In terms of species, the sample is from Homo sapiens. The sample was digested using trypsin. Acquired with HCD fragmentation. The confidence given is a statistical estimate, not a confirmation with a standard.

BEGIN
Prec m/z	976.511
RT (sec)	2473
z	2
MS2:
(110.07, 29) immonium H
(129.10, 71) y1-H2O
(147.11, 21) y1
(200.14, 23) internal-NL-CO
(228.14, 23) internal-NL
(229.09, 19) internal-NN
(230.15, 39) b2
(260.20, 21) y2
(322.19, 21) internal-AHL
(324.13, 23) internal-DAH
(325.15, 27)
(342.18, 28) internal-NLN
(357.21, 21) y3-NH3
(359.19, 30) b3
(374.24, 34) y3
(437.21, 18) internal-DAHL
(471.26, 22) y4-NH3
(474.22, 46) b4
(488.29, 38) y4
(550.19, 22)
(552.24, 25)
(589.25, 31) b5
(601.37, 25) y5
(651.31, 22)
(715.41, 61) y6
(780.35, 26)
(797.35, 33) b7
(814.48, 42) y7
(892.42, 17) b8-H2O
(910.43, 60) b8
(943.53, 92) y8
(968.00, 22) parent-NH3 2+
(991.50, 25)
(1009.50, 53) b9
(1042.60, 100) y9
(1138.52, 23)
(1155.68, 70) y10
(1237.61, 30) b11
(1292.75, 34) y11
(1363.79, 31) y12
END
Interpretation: TKEN(deam)DAHLVEVNLNNIK
Match confidence: 99%
Lower-ranked matches: nothing close
Mods: deamidation on N4
Calculated mass: 1951.0011 Da
Taxon: Homo sapiens